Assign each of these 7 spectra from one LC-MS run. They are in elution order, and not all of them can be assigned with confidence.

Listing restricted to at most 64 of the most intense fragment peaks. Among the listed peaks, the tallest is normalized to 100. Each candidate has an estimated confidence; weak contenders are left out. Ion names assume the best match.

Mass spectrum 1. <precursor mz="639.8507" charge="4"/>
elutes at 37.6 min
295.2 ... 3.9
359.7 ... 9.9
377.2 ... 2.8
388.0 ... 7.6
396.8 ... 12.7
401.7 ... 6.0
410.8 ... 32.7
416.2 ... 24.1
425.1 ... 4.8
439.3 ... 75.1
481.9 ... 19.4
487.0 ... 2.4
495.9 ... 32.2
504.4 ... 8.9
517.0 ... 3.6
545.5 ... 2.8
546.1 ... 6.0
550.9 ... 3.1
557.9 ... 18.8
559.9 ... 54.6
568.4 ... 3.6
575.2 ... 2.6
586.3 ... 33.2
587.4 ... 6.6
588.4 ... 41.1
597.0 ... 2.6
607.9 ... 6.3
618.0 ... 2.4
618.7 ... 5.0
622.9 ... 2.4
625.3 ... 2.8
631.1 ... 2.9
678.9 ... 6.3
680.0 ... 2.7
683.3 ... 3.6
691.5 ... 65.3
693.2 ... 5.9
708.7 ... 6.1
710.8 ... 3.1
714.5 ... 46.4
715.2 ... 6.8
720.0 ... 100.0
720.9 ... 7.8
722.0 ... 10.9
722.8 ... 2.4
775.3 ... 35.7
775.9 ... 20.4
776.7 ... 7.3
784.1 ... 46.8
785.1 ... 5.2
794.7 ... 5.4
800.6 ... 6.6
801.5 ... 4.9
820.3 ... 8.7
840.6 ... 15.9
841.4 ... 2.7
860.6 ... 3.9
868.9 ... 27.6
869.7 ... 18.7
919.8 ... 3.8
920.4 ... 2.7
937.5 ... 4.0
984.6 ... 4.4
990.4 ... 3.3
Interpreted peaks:
359.7	y4++
557.9	y8++
691.5	y11++
720.0	y12++
784.1	y13++
840.6	y14++
868.9	y15++
937.5	y16++
714.5	y19+++
416.2	b2
586.3	b4
683.3	b5
820.3	b6
410.8	b6++
439.3	b7++
990.4	b8
495.9	b8++
559.9	b9++
588.4	b10++
722.0	b13++
984.6	b18++
587.4	b4 isotope
Best hit: (tmt)-GEP(ox)GPHGIQGPIGPP(ox)GEEGK(tmt)R
Conf.: moderate, 65%
Not ruled out: none

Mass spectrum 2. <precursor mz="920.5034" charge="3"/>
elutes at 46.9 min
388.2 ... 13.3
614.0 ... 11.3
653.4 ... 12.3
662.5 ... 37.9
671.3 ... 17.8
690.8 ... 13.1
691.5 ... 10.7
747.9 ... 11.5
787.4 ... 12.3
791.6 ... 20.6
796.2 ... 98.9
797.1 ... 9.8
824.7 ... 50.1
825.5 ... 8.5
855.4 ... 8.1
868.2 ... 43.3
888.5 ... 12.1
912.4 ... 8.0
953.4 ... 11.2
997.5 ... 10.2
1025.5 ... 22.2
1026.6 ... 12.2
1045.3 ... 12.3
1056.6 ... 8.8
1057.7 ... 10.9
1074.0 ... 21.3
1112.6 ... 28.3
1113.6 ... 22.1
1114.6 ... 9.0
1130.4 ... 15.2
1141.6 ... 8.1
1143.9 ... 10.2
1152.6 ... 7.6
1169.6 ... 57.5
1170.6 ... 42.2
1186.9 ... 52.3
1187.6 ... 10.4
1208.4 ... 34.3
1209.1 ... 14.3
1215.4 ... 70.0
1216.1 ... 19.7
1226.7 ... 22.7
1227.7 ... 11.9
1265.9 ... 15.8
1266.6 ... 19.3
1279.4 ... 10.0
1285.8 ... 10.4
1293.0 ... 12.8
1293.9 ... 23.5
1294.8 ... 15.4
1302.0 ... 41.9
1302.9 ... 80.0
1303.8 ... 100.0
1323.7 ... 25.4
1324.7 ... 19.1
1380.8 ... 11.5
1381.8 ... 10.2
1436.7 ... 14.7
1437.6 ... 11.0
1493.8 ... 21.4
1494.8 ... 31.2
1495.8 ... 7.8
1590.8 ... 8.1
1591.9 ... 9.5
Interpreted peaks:
888.5	y6
1056.6	y8
1113.6	y9
1226.7	y10
614.0	y10++
1323.7	y11
662.5	y11++
1380.8	y12
1493.8	y13
1590.8	y14
796.2	y14++
824.7	y15++
868.2	y16++
953.4	y18++
1045.3	y20++
1074.0	y21++
1130.4	y22++
1186.9	y23++
791.6	y23+++
1215.4	y24++
388.2	b2
671.3	b5
855.4	b7
912.4	b8
1025.5	b9
1112.6	b10
1169.6	b11
1266.6	b12
1436.7	b14
1143.9	b21++
1208.4	b22++
1293.0	b24++
1152.6	b11-NH3
997.5	a9
1141.6	a11
690.8	y12++ or b13++
747.9	y13++ or y22-H2O+++
1026.6	b9 isotope
1114.6	y9 isotope
1170.6	b11 isotope
1227.7	y10 isotope
1324.7	y11 isotope
1381.8	y12 isotope
1437.6	b14 isotope
1591.9	y14 isotope
Best hit: (tmt)-TGP(ox)P(ox)GPSGISGPP(ox)GPP(ox)GPAGK(tmt)EGLR
Conf.: moderate, 70%
Not ruled out: none

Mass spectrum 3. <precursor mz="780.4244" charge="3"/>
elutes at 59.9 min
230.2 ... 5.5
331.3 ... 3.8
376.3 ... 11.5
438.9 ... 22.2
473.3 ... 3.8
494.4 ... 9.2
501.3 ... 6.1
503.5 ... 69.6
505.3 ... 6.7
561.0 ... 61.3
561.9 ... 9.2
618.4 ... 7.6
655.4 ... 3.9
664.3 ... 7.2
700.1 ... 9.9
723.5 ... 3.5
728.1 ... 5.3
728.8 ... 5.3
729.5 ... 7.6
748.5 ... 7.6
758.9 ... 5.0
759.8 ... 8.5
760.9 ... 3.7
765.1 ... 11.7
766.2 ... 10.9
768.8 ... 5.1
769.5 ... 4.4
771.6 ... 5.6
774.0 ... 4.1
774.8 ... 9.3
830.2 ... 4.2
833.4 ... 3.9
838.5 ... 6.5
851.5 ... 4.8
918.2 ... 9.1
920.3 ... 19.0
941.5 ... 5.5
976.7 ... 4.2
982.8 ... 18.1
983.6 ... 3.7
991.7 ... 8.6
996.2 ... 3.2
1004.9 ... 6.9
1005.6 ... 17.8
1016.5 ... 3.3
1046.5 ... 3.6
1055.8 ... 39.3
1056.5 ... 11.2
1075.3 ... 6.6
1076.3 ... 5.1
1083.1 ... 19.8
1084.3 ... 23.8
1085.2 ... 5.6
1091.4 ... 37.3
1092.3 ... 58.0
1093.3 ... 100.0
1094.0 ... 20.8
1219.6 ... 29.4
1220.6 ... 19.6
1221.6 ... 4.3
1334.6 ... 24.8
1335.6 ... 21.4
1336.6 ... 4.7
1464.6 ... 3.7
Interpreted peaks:
376.3	y1
505.3	y2
1005.6	y4
503.5	y4++
561.0	y5++
618.4	y6++
700.1	y7++
838.5	y9++
920.3	y10++
976.7	y11++
1004.9	y12++
331.3	b1
501.3	b3
664.3	b4
941.5	b6
1219.6	b8
1334.6	b9
918.2	b11++
982.8	b12++
473.3	a3
1220.6	b8 isotope
1335.6	b9 isotope
Best hit: (tmt)-TGLYNYYDDE(me)K(tmt)EK(tmt)
Conf.: moderate, 75%
Not ruled out: (tmt)-TGLYNYYDDEK(tmt)E(me)K(tmt) [very low, 10%]

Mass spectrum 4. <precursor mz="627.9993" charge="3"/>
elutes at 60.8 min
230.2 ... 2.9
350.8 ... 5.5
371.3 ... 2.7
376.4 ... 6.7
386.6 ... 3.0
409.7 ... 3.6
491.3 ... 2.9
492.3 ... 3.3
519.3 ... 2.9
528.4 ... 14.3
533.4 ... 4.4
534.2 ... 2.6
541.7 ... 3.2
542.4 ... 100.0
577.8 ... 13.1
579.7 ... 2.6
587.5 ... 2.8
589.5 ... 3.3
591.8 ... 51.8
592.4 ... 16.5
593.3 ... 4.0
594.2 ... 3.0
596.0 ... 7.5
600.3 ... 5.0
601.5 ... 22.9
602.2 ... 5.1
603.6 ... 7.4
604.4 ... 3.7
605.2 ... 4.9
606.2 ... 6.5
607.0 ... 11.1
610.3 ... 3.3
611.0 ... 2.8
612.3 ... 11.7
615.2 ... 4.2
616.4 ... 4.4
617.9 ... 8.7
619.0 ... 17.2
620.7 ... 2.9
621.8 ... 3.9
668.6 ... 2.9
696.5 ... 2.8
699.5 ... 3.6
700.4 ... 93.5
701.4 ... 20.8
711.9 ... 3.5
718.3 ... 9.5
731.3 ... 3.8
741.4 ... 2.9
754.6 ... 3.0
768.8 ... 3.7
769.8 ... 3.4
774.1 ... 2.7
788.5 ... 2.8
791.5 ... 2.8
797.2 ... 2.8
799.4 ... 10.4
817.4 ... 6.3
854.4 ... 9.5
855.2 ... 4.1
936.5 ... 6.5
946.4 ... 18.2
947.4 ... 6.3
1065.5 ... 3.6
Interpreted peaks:
700.4	y6
799.4	y7
936.5	y8
1065.5	y9
718.3	b4
817.4	b5
946.4	b6
542.4	b7++
591.8	b8++
854.4	b13++
701.4	y6 isotope
947.4	b6 isotope
Best hit: (tmt)-N(deam)MQNVEHVPLSLDR
Conf.: low, 45%
Not ruled out: (tmt)-NMQ(deam)NVEHVPLSLDR [very low, 35%]; (tmt)-NMQN(deam)VEHVPLSLDR [very low, 15%]

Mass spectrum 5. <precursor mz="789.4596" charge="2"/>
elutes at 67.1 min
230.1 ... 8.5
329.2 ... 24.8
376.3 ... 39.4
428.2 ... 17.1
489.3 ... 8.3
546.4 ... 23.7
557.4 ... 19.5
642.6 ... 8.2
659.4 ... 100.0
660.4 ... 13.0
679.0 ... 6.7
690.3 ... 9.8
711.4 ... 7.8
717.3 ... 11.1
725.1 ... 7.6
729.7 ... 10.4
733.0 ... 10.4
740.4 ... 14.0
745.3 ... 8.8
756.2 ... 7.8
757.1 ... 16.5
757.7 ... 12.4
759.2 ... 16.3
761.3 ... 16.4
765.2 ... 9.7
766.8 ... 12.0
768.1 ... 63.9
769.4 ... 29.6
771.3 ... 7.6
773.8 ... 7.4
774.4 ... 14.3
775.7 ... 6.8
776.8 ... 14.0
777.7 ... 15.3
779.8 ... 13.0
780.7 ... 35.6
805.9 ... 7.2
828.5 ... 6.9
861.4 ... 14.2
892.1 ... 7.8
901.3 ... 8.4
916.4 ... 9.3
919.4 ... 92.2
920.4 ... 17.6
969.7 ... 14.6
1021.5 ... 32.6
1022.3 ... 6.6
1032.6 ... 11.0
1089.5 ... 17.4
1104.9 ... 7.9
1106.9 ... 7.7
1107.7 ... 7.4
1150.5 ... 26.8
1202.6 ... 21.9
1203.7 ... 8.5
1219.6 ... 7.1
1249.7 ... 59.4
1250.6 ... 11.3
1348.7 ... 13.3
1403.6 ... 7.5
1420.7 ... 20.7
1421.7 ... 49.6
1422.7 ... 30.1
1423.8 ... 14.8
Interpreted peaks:
376.3	y1
489.3	y2
546.4	y3
659.4	y4
774.4	y5
861.4	y6
1021.5	y7
1150.5	y8
1249.7	y9
329.2	b1
428.2	b2
557.4	b3
717.3	b4
919.4	b6
1032.6	b7
1089.5	b8
1202.6	b9
780.7	parent-H2O++
660.4	y4 isotope
920.4	b6 isotope
1022.3	y7 isotope
1203.7	b9 isotope
1250.6	y9 isotope
Best hit: (tmt)-VVQ(deam)C(cam)SDLGLK(tmt)
Conf.: very high, 99%
Not ruled out: none

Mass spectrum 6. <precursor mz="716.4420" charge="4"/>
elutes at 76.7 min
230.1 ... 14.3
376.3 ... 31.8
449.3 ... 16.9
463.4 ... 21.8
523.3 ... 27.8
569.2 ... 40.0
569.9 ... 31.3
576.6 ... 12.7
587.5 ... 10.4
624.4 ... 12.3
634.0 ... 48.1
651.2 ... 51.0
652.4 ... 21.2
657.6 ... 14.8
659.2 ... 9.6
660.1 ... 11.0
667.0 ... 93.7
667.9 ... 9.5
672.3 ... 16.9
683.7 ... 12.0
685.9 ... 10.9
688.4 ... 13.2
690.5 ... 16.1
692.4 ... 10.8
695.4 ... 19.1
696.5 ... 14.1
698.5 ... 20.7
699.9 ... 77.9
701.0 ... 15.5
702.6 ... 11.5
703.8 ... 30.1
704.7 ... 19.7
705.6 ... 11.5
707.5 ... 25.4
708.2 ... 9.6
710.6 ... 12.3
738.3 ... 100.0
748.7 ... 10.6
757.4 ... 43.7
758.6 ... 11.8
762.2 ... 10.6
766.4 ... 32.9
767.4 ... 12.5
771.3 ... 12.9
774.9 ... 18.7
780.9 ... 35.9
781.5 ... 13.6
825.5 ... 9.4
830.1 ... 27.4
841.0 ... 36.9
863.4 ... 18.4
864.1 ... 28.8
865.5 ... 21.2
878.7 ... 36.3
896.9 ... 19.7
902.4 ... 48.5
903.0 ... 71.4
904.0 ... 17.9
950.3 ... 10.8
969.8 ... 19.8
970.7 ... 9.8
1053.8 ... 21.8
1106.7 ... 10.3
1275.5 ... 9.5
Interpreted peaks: none made
Best hit: none found

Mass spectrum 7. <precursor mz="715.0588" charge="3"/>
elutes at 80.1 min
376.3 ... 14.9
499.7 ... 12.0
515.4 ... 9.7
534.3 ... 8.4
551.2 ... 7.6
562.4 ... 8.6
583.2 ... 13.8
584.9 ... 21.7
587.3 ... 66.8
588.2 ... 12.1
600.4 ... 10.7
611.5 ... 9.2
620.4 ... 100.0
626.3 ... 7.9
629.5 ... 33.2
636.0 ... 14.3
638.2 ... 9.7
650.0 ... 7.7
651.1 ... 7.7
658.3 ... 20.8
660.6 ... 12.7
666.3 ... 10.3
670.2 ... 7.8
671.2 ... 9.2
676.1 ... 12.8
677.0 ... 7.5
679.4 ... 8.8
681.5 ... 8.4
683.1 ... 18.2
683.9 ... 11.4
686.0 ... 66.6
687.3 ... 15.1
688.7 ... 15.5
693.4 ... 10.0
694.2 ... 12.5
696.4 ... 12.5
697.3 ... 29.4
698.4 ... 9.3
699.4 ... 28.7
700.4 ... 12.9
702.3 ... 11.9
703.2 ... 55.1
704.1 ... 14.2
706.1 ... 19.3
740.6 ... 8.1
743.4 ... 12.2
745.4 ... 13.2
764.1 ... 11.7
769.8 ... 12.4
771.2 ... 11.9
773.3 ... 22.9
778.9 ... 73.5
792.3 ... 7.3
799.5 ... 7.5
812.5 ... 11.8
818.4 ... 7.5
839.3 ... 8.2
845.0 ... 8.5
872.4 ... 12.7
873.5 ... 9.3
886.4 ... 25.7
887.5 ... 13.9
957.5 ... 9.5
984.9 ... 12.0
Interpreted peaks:
587.3	y5
658.3	y6
773.3	y7
886.4	y8
957.5	y9
666.3	y13++
699.4	b5
812.5	b6
629.5	b11++
686.0	b12++
743.4	b13++
778.9	b14++
984.9	b18++
620.4	b11-H2O++
818.4	b15-H2O++
588.2	y5 isotope
700.4	b5 isotope
887.5	y8 isotope
Best hit: (tmt)-SSPVVIDASTAIDAPSN(deam)LR
Conf.: moderate, 70%
Not ruled out: none

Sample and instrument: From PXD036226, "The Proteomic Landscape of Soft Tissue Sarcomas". Source organism: Homo sapiens. Conditions of this sample: material: formalin-fixed paraffin-embedded tumour tissue; clinical group: soft tissue sarcoma; mixed: 10 sarcoma patient samples plus pooled reference; fraction: high-pH fraction 05. Proteolysis: trypsin. How were the spectra acquired? On Orbitrap Fusion Lumos, using CID. Expect fragment mass errors of up to 0.5 m/z.